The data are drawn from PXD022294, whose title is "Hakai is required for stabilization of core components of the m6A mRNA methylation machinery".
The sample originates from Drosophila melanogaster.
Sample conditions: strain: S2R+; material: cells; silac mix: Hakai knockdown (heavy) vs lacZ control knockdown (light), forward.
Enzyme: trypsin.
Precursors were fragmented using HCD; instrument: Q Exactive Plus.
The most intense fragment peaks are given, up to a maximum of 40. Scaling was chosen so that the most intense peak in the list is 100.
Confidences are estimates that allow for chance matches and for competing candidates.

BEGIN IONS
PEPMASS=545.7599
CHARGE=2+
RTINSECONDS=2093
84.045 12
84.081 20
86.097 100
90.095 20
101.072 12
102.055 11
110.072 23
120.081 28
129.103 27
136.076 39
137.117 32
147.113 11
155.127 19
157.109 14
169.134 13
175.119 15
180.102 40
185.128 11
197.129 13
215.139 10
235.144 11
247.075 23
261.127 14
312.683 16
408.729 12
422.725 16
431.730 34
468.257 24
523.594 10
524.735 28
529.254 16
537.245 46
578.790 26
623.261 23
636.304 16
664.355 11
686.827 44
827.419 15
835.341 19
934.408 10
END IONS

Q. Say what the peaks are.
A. 247.075 y1 +C(+125.05), 623.261 y4 +RGY, 835.341 y6 +PD, 934.408 y7 +V, 468.257 b4, 312.683 b5^2+ +R, 422.725 b7^2+ +GY, 664.355 b6-NH3, 827.419 b7-NH3, 537.245 prec-NH3^2+, 136.076 Imm-Y

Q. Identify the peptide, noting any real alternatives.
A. RVPDRGYC(+125.05)
Estimated confidence: very strong